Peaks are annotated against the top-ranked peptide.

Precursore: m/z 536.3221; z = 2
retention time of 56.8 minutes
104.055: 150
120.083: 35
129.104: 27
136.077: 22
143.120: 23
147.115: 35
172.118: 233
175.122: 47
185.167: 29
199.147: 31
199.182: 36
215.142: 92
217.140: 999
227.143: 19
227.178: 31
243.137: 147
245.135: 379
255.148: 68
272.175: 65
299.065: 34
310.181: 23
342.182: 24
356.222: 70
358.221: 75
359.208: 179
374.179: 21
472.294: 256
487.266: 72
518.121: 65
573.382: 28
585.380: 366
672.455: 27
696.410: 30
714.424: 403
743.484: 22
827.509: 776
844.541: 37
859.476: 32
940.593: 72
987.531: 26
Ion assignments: Imm-M 104.06; y1 175.12; int. IL-28 199.18; int. LE-28 215.14; a2 217.14; int. IL 227.18; int. LE 243.14; b2 245.14; y2-17 255.15; y2 272.18; y3-17 342.18; int. ILE 356.22; b3 358.22; y3 359.21; y4 472.29; b4 487.27; y5 585.38; y6-18 696.41; y6 714.42; y7 827.51; y8 940.59
Sequence: MILEILSPR
ID confidence: secure
PTMs: none
Molecular formula: C48H86N12O13S
Precursor error: +12.9 ppm
Stretches of unproven order: none

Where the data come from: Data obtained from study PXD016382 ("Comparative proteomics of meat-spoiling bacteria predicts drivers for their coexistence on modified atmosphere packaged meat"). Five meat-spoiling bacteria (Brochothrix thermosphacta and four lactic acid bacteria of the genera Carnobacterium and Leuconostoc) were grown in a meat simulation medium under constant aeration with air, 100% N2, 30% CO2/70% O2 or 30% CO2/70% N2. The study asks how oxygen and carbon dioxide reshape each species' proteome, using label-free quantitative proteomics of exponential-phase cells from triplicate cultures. Conditions of this sample: material: bacterial cells; medium: meat simulation medium; time: exponential growth phase. Digestion protease: trypsin. Instrument: Q Exactive HF-X; fragmentation: HCD.